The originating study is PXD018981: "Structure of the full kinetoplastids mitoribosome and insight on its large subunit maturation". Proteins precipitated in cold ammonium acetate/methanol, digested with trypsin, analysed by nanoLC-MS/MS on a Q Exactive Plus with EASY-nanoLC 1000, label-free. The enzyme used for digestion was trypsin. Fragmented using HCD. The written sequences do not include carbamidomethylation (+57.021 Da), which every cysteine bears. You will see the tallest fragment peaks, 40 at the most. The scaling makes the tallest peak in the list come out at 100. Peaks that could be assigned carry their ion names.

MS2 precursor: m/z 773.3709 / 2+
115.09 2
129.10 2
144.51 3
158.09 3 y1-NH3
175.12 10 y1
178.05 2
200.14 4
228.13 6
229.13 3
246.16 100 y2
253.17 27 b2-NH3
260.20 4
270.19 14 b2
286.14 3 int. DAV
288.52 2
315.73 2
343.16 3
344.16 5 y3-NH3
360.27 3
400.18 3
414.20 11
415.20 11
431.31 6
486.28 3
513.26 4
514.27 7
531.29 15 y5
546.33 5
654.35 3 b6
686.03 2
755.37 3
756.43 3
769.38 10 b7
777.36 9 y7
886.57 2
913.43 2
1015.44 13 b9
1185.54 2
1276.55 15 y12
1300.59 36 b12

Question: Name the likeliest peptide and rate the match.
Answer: IRPASEDMDAVDAR [0.99]

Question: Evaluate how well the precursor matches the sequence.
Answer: Using the theoretical m/z of 773.3699, one obtains an error of +1.3 ppm.

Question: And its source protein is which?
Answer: Uncharacterized protein (LtaPh_0202800, A0A640K837, Leishmania tarentolae), residues 394 to 407.

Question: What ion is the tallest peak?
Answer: Peak m/z 246.16 -> y2: the last 2 residues (AR), charge 1+.